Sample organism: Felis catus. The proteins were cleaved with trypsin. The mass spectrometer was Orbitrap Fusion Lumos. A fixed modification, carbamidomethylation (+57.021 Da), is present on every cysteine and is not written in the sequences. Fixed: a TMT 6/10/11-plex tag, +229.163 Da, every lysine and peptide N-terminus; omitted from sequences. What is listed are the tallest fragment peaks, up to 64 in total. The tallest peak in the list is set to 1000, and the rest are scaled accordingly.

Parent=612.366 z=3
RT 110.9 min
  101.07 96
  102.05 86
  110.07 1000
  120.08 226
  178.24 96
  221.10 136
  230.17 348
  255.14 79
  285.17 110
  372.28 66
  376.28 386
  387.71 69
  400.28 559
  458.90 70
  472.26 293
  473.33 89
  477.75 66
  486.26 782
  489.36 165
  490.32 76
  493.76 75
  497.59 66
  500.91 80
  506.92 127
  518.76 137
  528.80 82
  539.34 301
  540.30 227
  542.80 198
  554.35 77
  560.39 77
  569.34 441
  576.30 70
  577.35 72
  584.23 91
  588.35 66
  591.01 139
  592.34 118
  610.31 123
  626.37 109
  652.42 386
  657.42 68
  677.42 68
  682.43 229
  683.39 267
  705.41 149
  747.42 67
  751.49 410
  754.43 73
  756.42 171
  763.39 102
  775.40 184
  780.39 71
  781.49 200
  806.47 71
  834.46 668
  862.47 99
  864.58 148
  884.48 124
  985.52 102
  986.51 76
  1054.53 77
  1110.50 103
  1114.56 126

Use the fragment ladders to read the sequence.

A precursor at m/z 612.366 with charge 3+ means a neutral mass of 1834.076 Da.

Here is the y series, read from the C-terminus and starting from water plus a proton (19.018):
y1 376.28: +357.26 = K(+229.16)
y2 539.34: +163.06 = Y
y3 652.42: +113.08 = L/I
y4 751.49: +99.07 = V
y5 864.58: +113.09 = L/I
Step from the final y ion to the whole peptide (MH+): 970.50 = a gap (residues unknown)

b series, N-terminal end first, starting from the mass of a proton (1.007):
b2 490.32: +489.31 = possibly F + L/I, after taking off the terminal +229.16 (order not shown)
b3 577.35: +87.03 = S
b4 705.41: +128.06 = Q
b5 834.46: +129.05 = E

Given the precursor mass, the b ion at 834.46 and the y ion at 864.58 break bonds that are 137.05 apart: H

Together the steps give <gap 489.31>SQEHLVLYK, with each open stretch written as its mass. Leu and Ile weigh the same, so both are written L.

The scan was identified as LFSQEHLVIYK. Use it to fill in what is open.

489.31 Da is [TMT6plex]-LF, whose residues add up to 489.315.
Peptide mass: 1834.076 Da (calculated).

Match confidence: high, 99%
Peak labels: 376.28 -> y1, 539.34 -> y2, 652.42 -> y3, 751.49 -> y4, 864.58 -> y5, 490.32 -> b2, 577.35 -> b3, 705.41 -> b4, 834.46 -> b5, 486.26 -> b6++, 542.80 -> b7++, 592.34 -> b8++, 477.75 -> b6-NH3++, 677.42 -> a4, 806.47 -> a5, 101.07 -> immonium Q, 102.05 -> immonium E, 110.07 -> immonium H, 120.08 -> immonium F, 230.17 -> tag ion